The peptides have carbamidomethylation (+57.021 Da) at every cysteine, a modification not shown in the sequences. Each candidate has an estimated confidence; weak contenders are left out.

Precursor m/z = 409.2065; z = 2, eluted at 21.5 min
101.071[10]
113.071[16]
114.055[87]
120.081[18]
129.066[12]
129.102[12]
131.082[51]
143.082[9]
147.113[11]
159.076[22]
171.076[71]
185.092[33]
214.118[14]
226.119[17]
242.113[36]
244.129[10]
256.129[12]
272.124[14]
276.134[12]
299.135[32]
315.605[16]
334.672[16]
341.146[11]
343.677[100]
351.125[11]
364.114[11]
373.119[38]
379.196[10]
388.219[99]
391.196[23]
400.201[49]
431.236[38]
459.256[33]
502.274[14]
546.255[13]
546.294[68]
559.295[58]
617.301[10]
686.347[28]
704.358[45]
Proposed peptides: {"[Acetyl]-AGTSAPGSK": "99%"}
Mods: acetylation on the N-terminus
Molecular formula: C33H56N10O14
Calculated mass: 816.3977 Da
Bonds covered: 6 of 8
From protein: ATR-interacting protein (ATRIP, Q8WXE1)
Protein positions: 2-10
Residues the ladder does not order: P6-S8
Identified fragments: b1+ 114.055; y1-H2O+ 129.102; int GT-CO 131.082; a2+ 143.082; y1+ 147.113; int GT 159.076; b2+ 171.076; int APG 226.119; int PGS 242.113; a3+ 244.129; int SAP 256.129; b3+ 272.124; b4-H2O+ 341.146; y8-H2O++ 343.677; y4+ 388.219; precursor-H2O++ 400.201; y5+ 459.256; y6+ 546.294; y8-H2O+ 686.347; y8+ 704.358

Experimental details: Biological source: Homo sapiens. Sample conditions: material: cells; strain: 143B.TK- and its rho0 derivative (mixed); method: SILAC labelling, Q Exactive; silac mix: rho0 cells versus parental 143B.TK- cells. Digestion of the proteins employed trypsin. Note that fragmentation was by HCD.